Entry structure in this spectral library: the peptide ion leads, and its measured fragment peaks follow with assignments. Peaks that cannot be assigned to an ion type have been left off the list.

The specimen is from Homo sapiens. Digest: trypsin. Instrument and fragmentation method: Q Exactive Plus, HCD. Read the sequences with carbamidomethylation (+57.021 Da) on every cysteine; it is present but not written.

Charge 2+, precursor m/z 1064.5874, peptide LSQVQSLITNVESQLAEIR
101.071[49](imm Q) 175.119[22](y1) 183.112[4](b2-H2O) 199.181[17](int(LI-CO)) 200.139[4](int(QV-CO)) 201.123[5](b2) 216.097[19](int(SQ)) 227.175[28](int(LI))
228.134[5](int(QV)) 242.150[4](int(QL)) 288.202[25](y2) 297.155[4](int(SQV-H2O)) 311.171[26](b3-H2O) 315.165[13](int(SQV)) 329.181[33](b3) 356.192[5](int(QVQ))
400.253[9](a4) 410.239[4](b4-H2O) 417.244[10](y3) 428.253[20](b4) 443.222[5](int(SQVQ)) 488.279[16](y4) 538.296[4](b5-H2O) 539.280[4](b5-NH3)
556.309[5](b5) 601.367[12](y5) 625.324[5](b6-H2O) 643.347[9](b6) 738.401[5](b7-H2O) 756.419[10](b7) 816.458[23](y7) 945.503[27](y8)
1044.561[19](y9) 1158.620[25](y10) 1259.660[100](y11) 1372.737[54](y12) 1485.822[23](y13) 1572.852[39](y14) 1683.863[12](y15-NH3) 1700.925[30](y15)
Probability correct: 99%

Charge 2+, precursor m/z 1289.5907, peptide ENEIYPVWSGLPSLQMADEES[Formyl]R
102.056[13](a1) 136.076[12](imm Y) 159.092[12](imm W) 169.134[16](int(PV-CO)) 175.119[4](y1) 197.129[17](int(PV)) 215.139[4](int(EI-CO)) 226.082[23](b2-H2O)
243.133[4](int(EI)) 244.092[36](b2) 261.122[12](int(YP)) 290.146[8](y2) 355.125[57](b3-H2O) 357.177[22](int(NEI)) 360.192[10](int(YPV)) 373.135[100](b3)
383.208[19](int(PVW)) 419.188[4](y3) 458.225[4](a4) 468.208[26](b4-H2O) 469.198[9](b4-NH3) 470.241[9](int(PVWS)) 486.218[35](b4) 527.260[10](int(PVWSG))
548.233[26](y4) 632.265[4](b5-NH3) 649.284[12](b5) 663.261[10](y5) 734.296[15](y6) 865.326[16](y7) 965.454[8](y17 2+) 993.394[14](y8)
1046.996[4](y18 2+) 1047.493[8](y18 2+ isotope) 1106.484[9](y9) 1403.654[9](y12) 1460.670[33](y13) 1547.706[51](y14) 1733.784[46](y15) 1929.908[71](y17)
2092.941[11](y18)
Probability correct: 90%